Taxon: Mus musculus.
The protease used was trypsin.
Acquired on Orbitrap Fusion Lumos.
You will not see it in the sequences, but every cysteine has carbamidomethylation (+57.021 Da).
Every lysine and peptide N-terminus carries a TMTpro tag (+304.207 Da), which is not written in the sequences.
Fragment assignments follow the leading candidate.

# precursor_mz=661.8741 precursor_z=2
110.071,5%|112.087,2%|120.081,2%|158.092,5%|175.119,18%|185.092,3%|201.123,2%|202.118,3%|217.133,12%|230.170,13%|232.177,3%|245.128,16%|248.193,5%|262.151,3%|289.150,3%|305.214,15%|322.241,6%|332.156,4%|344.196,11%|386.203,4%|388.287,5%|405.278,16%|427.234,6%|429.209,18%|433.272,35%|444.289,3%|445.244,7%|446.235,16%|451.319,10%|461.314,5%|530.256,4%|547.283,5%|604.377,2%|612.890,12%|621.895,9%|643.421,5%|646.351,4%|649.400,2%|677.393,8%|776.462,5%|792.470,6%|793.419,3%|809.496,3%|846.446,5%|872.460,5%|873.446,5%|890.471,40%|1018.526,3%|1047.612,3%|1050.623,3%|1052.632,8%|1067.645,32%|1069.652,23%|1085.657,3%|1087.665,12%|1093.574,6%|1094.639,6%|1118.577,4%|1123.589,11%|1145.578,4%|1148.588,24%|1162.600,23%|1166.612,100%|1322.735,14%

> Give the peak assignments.
175.119: y1
262.151: y2
446.235: y4
547.283: y5
646.351: y6
793.419: y7
890.471: y8
433.272: b1
677.393: b3
776.462: b4
158.092: y1-NH3
332.156: y3-NH3
429.209: y4-NH3
530.256: y5-NH3
872.460: y8-H2O
873.446: y8-NH3
405.278: a1
649.400: a3
1322.735: precursor
344.196: internal PFV
445.244: internal PFVT
112.087: R-NH3 immonium
120.081: F immonium
305.214: tag ion

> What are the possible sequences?
QPFVTPSSR
Assignment confidence: firm
Not ruled out: none found

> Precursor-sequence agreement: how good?
m/z calculated: 661.8730. Resulting error: +1.6 ppm.

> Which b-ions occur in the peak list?
b1, b3 and b4.